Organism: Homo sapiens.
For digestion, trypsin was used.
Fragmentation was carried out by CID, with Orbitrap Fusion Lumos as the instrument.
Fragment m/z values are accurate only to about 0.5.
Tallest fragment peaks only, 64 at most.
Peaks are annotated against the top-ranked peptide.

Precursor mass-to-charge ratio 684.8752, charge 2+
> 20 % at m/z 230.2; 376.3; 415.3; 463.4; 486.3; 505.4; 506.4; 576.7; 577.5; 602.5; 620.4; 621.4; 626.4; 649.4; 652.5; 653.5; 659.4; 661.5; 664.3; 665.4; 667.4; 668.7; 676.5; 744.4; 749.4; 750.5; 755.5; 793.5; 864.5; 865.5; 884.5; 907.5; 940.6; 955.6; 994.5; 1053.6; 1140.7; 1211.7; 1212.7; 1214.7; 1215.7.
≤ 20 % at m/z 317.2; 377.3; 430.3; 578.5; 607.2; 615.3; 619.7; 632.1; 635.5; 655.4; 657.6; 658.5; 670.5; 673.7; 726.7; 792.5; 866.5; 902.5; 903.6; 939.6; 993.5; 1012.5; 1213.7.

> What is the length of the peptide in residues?
Its length is 8 residues.

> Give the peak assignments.
376.3 [y(1)], 505.4 [y(2)], 620.4 [y(3)], 792.5 [y(5)], 939.6 [y(6)], 317.2 [b(1)], 430.3 [b(2)], 749.4 [b(5)], 864.5 [b(6)], 993.5 [b(7)], 602.5 [y(3)-H2O], 377.3 [y(1) 13C]

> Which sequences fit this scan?
[TMT6plex]-SLFGDDEK[TMT6plex] (99%)